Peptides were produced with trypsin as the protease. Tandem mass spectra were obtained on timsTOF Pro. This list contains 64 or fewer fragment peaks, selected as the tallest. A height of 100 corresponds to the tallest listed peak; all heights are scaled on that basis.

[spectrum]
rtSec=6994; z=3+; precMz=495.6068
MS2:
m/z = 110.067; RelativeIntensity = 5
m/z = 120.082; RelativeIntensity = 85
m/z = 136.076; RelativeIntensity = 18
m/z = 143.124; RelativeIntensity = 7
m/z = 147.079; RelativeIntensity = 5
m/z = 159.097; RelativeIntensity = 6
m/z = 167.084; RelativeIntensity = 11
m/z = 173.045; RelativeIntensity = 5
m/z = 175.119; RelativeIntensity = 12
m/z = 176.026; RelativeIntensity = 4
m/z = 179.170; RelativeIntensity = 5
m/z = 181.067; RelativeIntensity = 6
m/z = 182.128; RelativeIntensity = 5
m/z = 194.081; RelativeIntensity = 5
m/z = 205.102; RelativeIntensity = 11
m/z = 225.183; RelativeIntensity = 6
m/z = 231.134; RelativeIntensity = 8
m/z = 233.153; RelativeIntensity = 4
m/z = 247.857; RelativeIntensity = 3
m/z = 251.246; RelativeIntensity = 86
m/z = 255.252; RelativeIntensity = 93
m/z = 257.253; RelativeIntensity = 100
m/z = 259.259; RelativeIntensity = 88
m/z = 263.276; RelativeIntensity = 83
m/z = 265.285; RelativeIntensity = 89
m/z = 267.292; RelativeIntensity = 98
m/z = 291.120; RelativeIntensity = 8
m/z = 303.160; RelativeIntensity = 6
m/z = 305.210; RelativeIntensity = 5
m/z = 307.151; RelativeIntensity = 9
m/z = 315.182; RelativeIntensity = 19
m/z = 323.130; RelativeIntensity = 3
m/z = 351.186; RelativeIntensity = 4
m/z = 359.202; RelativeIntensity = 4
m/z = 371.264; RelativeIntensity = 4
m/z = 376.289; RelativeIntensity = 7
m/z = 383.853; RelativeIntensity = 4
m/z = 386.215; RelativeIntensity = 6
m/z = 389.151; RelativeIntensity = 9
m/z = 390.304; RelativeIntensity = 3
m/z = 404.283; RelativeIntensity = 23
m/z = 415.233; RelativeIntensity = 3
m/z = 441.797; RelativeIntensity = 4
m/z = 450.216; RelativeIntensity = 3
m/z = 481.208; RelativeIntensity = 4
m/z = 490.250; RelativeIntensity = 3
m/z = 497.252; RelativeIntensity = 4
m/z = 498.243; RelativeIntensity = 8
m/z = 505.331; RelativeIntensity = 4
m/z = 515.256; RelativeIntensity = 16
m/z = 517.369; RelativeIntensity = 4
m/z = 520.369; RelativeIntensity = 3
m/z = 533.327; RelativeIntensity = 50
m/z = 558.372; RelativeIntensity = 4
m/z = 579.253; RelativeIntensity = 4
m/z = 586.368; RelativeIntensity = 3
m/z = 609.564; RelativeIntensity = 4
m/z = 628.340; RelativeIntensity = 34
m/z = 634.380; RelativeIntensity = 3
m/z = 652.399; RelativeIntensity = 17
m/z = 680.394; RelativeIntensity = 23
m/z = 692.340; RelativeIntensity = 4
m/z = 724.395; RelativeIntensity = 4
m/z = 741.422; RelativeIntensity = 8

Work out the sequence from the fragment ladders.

Precursor (3+) at m/z 495.6068: neutral mass 1483.799 Da.

The y-ion series, read from the C-terminus, with a start of 19.018 (water plus a proton):
y1 175.119: +156.101 = R
y3 450.216: +275.097 = a gap, perhaps M(+15.99) + Q
y4 579.253: +129.037 = E
y5 692.340: +113.087 = L/I
MH+ minus the last y ion: 792.47 = a gap of unknown composition

For the b series, read from the N-terminus and start from a proton (1.007):
b1 404.283: +403.276 = V with the terminal +304.21
b2 533.327: +129.044 = E
b3 680.394: +147.067 = F

From b 680.394, y 692.340 and the neutral mass: 113.08 = L/I

Putting the steps together: [+304.2071]-VEFLLE<gap 275.097>R. This is not a full sequence. Any L could be I.

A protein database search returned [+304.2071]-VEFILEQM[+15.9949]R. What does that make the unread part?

Gap 275.097 -> QM[+15.9949] (275.094)
The whole peptide comes to 1483.803 Da, against 1483.799 measured.

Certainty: 99%
Fragment matches: 120.082 (immonium F); 175.119 (y1+); 376.289 (a1+); 386.215 (y3-CH4SO+); 404.283 (b1+); 450.216 (y3+); 505.331 (a2+); 515.256 (y4-CH4SO+); 533.327 (b2+); 579.253 (y4+); 628.340 (y5-CH4SO+); 652.399 (a3+); 680.394 (b3+); 692.340 (y5+); 741.422 (y6-CH4SO+)